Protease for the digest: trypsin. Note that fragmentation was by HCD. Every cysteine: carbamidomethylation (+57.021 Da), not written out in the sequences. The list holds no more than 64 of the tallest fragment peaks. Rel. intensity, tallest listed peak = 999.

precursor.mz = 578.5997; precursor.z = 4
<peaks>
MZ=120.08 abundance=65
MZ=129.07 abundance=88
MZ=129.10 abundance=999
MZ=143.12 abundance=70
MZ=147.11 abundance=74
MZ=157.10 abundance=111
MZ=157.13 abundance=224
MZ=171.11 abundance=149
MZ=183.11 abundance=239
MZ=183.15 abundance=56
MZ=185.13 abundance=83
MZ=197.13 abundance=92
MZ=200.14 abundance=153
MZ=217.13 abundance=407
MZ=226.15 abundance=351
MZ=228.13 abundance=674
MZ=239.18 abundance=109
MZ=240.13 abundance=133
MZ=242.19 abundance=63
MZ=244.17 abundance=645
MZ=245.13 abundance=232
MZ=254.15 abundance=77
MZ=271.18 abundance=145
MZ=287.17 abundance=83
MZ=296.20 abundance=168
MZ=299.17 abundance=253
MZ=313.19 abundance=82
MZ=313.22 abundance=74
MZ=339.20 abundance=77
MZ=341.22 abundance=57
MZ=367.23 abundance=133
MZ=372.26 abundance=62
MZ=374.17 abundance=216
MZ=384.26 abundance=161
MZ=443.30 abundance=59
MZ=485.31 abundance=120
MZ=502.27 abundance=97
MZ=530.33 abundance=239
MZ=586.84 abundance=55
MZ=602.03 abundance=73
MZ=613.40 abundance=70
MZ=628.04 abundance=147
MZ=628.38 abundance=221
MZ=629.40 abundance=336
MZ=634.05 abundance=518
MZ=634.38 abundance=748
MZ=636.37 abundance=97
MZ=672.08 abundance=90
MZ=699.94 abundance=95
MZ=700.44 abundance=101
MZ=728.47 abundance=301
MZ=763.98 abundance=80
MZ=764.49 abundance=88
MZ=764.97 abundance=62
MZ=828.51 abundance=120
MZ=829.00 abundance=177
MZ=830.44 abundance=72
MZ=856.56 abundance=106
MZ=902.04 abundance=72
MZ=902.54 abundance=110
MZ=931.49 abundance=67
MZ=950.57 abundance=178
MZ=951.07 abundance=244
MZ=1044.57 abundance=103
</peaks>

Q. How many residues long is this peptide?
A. Residues: 22.

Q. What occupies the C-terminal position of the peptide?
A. Lysine, written K.

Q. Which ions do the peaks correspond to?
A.
- 147.11: y1 +K
- 244.17: y2 +P
- 372.26: y3 +K
- 443.30: y4 +A
- 530.33: y5 +S
- 629.40: y6 +V
- 728.47: y7 +V
- 856.56: y8 +K
- 699.94: y13(2+)
- 763.98: y14(2+) +K
- 828.51: y15(2+) +E
- 902.04: y16(2+) +F
- 950.57: y17(2+) +P
- 634.05: y17(3+)
- 129.07: b2 +AG
- 228.13: b3 +V
- 299.17: b4 +A
- 129.10: y1-18
- 226.15: y2-18
- 200.14: a3
- 271.18: a4
- 287.17: internal SAK
- 341.22: internal GVAL
- 374.17: internal PFE
- 502.27: internal PFEK
- 120.08: imm F
- 634.38: y17(3+) iso1
- 700.44: y13(2+) iso1
- 764.49: y14(2+) iso1
- 902.54: y16(2+) iso1
- 951.07: y17(2+) iso1

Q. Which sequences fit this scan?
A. AGVALPFEKSQLTLKVVSAKPK
Certainty: 99%
Close rivals: none

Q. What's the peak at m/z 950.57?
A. m/z 950.57 represents y17(2+), namely the last 17 residues (PFEKSQLTLKVVSAKPK), charge 2+.

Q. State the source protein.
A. NEDD4-like E3 ubiquitin-protein ligase WWP2 (WWP2, O00308), residues 9 to 30.

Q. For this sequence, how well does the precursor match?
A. Referenced to the computed m/z of 578.5992, the error is +0.9 ppm.